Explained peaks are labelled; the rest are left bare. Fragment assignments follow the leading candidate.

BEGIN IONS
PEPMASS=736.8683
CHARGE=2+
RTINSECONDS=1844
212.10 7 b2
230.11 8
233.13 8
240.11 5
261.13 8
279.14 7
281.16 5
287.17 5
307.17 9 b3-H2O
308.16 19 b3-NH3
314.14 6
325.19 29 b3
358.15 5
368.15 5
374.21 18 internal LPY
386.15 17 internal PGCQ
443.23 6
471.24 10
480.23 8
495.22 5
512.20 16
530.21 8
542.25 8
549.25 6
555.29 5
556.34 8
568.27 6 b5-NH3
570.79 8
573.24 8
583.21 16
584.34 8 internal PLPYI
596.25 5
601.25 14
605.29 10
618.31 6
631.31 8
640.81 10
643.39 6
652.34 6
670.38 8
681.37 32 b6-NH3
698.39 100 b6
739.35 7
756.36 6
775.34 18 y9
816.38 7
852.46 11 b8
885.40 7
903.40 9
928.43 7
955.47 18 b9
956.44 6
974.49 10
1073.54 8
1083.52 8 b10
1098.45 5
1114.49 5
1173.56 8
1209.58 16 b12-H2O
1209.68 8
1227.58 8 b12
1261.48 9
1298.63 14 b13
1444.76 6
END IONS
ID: NPLPYIPGCQGSAVG (confidence 0.99)
Modified residues: none | Precursor error: +6.2 ppm | Matched intensity: 49% | Backbone bonds with an ion: 8 of 14 | Organism: Homo sapiens | Observed mass: 1471.722 Da | Residues the ladder does not order: N1-P2, P4-I6, P7-G8, G11-S12, V14-G15

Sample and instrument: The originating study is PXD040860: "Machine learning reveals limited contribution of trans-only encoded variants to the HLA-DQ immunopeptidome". The sample was prepared from Homo sapiens. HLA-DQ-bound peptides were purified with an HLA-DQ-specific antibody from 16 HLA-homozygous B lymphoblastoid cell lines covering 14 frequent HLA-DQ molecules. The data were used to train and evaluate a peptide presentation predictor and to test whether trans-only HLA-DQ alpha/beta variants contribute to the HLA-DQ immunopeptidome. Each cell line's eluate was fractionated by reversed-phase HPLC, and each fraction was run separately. Peptides analyzed as is, no protease digest. The mass spectrometer was TripleTOF 5600.